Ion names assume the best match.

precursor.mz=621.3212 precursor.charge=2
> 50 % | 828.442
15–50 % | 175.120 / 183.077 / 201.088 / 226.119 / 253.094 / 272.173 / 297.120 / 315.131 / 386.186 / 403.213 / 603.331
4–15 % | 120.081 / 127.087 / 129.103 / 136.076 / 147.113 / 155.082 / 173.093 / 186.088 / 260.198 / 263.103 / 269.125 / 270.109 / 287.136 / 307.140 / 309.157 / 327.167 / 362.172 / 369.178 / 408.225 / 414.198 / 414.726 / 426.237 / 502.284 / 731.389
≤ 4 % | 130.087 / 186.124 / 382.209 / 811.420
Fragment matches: 173.093 [a(2)], 175.120 [y(1)], 183.077 [b(2)-H2O], 186.088 [AN internal], 201.088 [b(2)], 226.119 [PQ internal], 287.136 [a(3)], 297.120 [b(3)-H2O], 309.157 [PQT-H2O internal], 315.131 [b(3)], 327.167 [PQT internal], 382.209 [ANVP internal], 386.186 [y(3)-NH3], 403.213 [y(3)], 414.198 [b(4)], 414.726 [y(7)++], 426.237 [VPQT internal], 502.284 [y(4)], 603.331 [y(5)], 731.389 [y(6)], 811.420 [y(7)-NH3], 828.442 [y(7)]
Peptide: (+27.99)-TANVPQTVPMR (85%)
Modifications: formylation on the N-terminus | Elemental formula: C52H88N16O17S | Precursor error: +3.6 ppm | Explained intensity: 73% | Bonds covered: 8 of 10 | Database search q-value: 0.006 | Protein's organism: Homo sapiens | Precursor neutral mass: 1240.628 Da | Order not fixed by the main ion series: T1-A2, P9-M10

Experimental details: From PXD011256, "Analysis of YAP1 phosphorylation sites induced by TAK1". The sample derives from Homo sapiens. Protease used: trypsin. Fragment spectra were generated by HCD and measured on LTQ Orbitrap Elite.